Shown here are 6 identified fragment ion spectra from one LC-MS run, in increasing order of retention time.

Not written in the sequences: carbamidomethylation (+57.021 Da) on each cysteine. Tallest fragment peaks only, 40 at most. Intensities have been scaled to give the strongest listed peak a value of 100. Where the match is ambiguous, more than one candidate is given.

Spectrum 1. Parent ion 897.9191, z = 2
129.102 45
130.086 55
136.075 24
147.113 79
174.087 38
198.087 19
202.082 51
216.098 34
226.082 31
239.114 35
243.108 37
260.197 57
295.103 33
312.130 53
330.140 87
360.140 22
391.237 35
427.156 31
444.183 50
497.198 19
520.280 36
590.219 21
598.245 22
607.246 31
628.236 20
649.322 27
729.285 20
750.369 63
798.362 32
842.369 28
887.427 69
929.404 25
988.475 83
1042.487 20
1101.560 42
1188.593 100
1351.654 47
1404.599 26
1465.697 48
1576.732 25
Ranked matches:
#1 NSQNYSLTHTEEMIK - secure, 99%
Formula: C75H119N21O28S; Mass error: -1.0 ppm; Intensity explained: 86%; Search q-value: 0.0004
Peaks accounted for:
129.102 45 y1-H2O
130.086 55 y1-NH3
136.075 24 immonium Y
147.113 79 y1
174.087 38 a2
198.087 19 int(SQ-H2O)
202.082 51 b2
216.098 34 int(SQ)
226.082 31 unknown
239.114 35 int(TH)
243.108 37 int(QN)
260.197 57 y2
295.103 33 unknown
312.130 53 b3-H2O
330.140 87 b3
360.140 22 int(TEE)
391.237 35 y3
427.156 31 b4-NH3
444.183 50 b4
497.198 19 int(HTEE)
520.280 36 y4
590.219 21 b5-NH3
598.245 22 unknown
607.246 31 b5
628.236 20 unknown
649.322 27 y5
729.285 20 unknown
750.369 63 y6
798.362 32 unknown
842.369 28 unknown
887.427 69 y7
929.404 25 unknown
988.475 83 y8
1042.487 20 unknown
1101.560 42 y9
1188.593 100 y10
1351.654 47 y11
1404.599 26 b12
1465.697 48 y12
1576.732 25 y13-NH3

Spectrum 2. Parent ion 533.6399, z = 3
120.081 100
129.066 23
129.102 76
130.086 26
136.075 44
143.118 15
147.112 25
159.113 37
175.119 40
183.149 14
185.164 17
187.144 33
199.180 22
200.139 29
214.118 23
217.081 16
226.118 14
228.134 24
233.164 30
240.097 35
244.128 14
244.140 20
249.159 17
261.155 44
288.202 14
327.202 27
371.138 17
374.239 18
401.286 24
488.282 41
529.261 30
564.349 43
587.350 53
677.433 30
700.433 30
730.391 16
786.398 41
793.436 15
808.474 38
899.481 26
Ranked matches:
#1 KVEGDISGLLVNINK - secure, 99%
Formula: C70H123N19O23; Mass error: -3.8 ppm; Intensity explained: 37%; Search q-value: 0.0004
Peaks accounted for:
120.081 100 unknown
129.066 23 unknown
129.102 76 y1-H2O
130.086 26 y1-NH3
136.075 44 unknown
143.118 15 unknown
147.112 25 y1
159.113 37 unknown
175.119 40 unknown
183.149 14 unknown
185.164 17 unknown
187.144 33 unknown
199.180 22 unknown
200.139 29 unknown
214.118 23 unknown
217.081 16 unknown
226.118 14 unknown
228.134 24 unknown
233.164 30 unknown
240.097 35 unknown
244.128 14 y2-NH3
244.140 20 unknown
249.159 17 unknown
261.155 44 y2
288.202 14 unknown
327.202 27 int(LVN)
371.138 17 unknown
374.239 18 y3
401.286 24 unknown
488.282 41 y4
529.261 30 b5
564.349 43 unknown
587.350 53 y5
677.433 30 unknown
700.433 30 y6
730.391 16 unknown
786.398 41 b8
793.436 15 unknown
808.474 38 unknown
899.481 26 b9

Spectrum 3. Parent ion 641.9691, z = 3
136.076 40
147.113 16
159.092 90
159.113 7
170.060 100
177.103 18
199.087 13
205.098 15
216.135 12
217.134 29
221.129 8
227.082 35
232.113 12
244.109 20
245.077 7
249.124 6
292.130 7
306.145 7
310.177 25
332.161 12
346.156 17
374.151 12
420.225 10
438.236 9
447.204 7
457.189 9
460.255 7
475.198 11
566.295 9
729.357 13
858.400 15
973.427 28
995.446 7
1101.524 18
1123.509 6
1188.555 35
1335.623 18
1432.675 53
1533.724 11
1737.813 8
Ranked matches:
#1 WGFTPFSKDEYQQYK - secure, 99%
Formula: C92H122N20O26; Mass error: +0.8 ppm; Intensity explained: 66%; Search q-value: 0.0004
Peaks accounted for:
136.076 40 immonium Y
147.113 16 y1
159.092 90 immonium W
159.113 7 unknown
170.060 100 unknown
177.103 18 int(GF-CO)
199.087 13 unknown
205.098 15 int(GF)
216.135 12 int(SK)
217.134 29 unknown
221.129 8 int(FT-CO)
227.082 35 unknown
232.113 12 unknown
244.109 20 b2
245.077 7 int(DE)
249.124 6 int(FT)
292.130 7 int(YQ)
306.145 7 int(GFT)
310.177 25 y2
332.161 12 int(PFS)
346.156 17 unknown
374.151 12 unknown
420.225 10 y3-H2O
438.236 9 y3
447.204 7 unknown
457.189 9 unknown
460.255 7 int(PFSK)
475.198 11 unknown
566.295 9 y4
729.357 13 y5
858.400 15 y6
973.427 28 y7
995.446 7 unknown
1101.524 18 y8
1123.509 6 unknown
1188.555 35 y9
1335.623 18 y10
1432.675 53 y11
1533.724 11 y12
1737.813 8 y14

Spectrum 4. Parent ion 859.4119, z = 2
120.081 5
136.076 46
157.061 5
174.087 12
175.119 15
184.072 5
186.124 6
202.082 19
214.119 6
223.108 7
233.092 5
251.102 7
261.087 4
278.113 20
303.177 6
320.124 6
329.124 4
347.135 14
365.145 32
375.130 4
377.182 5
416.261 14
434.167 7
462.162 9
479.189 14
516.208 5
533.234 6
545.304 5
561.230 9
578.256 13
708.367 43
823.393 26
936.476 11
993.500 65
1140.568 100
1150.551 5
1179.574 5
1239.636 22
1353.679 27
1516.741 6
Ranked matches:
#1 NSYNVFGIDYELQR - secure, 99%
Formula: C77H112N20O25; Mass error: -0.9 ppm; Intensity explained: 92%; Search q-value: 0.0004
Peaks accounted for:
120.081 5 immonium F
136.076 46 immonium Y
157.061 5 unknown
174.087 12 a2
175.119 15 y1
184.072 5 b2-H2O
186.124 6 int(NV-CO)
202.082 19 b2
214.119 6 int(NV)
223.108 7 int(SY-CO)
233.092 5 int(SY-H2O)
251.102 7 int(SY)
261.087 4 unknown
278.113 20 int(YN)
303.177 6 y2
320.124 6 unknown
329.124 4 unknown
347.135 14 b3-H2O
365.145 32 b3
375.130 4 unknown
377.182 5 int(YNV)
416.261 14 y3
434.167 7 unknown
462.162 9 b4-NH3
479.189 14 b4
516.208 5 unknown
533.234 6 unknown
545.304 5 y4
561.230 9 b5-NH3
578.256 13 b5
708.367 43 y5
823.393 26 y6
936.476 11 y7
993.500 65 y8
1140.568 100 y9
1150.551 5 unknown
1179.574 5 unknown
1239.636 22 y10
1353.679 27 y11
1516.741 6 y12

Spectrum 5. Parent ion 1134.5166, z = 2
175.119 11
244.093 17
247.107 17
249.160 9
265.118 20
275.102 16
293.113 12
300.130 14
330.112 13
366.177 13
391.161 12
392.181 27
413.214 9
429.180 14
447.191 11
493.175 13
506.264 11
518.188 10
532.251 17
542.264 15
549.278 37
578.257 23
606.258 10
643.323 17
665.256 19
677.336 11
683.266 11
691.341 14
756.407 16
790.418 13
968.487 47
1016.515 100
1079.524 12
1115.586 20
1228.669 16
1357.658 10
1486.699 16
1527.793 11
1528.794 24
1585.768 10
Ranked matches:
#1 EYENFVENFQPDLHDIMK - probable, 90%
Formula: C102H146N24O33S; Mass error: -0.8 ppm; Intensity explained: 40%; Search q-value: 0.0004
Peaks accounted for:
175.119 11 unknown
244.093 17 unknown
247.107 17 unknown
249.160 9 unknown
265.118 20 a2
275.102 16 b2-H2O
293.113 12 b2
300.130 14 unknown
330.112 13 unknown
366.177 13 int(DLH)
391.161 12 int(ENF)
392.181 27 unknown
413.214 9 unknown
429.180 14 unknown
447.191 11 unknown
493.175 13 unknown
506.264 11 y4
518.188 10 b4-H2O
532.251 17 unknown
542.264 15 unknown
549.278 37 unknown
578.257 23 int(PDLHD)
606.258 10 unknown
643.323 17 y5
665.256 19 b5-H2O
677.336 11 unknown
683.266 11 b5
691.341 14 int(PDLHDI)
756.407 16 y6
790.418 13 unknown
968.487 47 y8
1016.515 100 unknown
1079.524 12 y9-NH3
1115.586 20 unknown
1228.669 16 unknown
1357.658 10 y11
1486.699 16 y12
1527.793 11 unknown
1528.794 24 unknown
1585.768 10 y13

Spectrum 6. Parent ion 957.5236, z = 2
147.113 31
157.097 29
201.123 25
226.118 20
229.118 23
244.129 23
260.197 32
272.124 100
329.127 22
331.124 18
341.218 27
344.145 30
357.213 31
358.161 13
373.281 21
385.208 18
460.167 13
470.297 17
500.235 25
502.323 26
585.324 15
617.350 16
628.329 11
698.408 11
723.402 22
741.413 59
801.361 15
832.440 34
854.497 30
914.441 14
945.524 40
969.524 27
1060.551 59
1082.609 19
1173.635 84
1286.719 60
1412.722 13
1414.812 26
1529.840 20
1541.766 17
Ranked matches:
#1 GVDLDKLLDLSQDELIK - secure, 99%
Formula: C84H144N20O30; Mass error: -1.6 ppm; Intensity explained: 90%; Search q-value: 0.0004
Peaks accounted for:
147.113 31 y1
157.097 29 b2
201.123 25 int(LS)
226.118 20 unknown
229.118 23 int(DL)
244.129 23 a3
260.197 32 y2
272.124 100 b3
329.127 22 unknown
331.124 18 int(SQD)
341.218 27 unknown
344.145 30 int(DLD)
357.213 31 a4
358.161 13 int(DEL)
373.281 21 y3
385.208 18 b4
460.167 13 int(SQDE)
470.297 17 int(LDKL)
500.235 25 b5
502.323 26 y4
585.324 15 b11^2
617.350 16 y5
628.329 11 b6
698.408 11 unknown
723.402 22 b7-H2O
741.413 59 b7
801.361 15 unknown
832.440 34 y7
854.497 30 b8
914.441 14 unknown
945.524 40 y8
969.524 27 b9
1060.551 59 y9
1082.609 19 b10
1173.635 84 y10
1286.719 60 y11
1412.722 13 b13
1414.812 26 y12
1529.840 20 y13
1541.766 17 b14

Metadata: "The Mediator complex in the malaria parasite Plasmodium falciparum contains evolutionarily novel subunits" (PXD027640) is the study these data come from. Sample from Plasmodium falciparum 3D7. The study asks whether Plasmodium falciparum has a Mediator complex. It identifies interaction partners of the conserved Mediator subunit PfMed31 by co-immunoprecipitation of HA-tagged PfMed31 from parasites, followed by mass spectrometry. Only one pull-down run is deposited. Recorded for this sample: strain: 3D7; genotype: PfMed31 HA-tagged; treatment: bait: PfMed31-HA. Proteolysis was carried out with trypsin. Instrument = Q Exactive.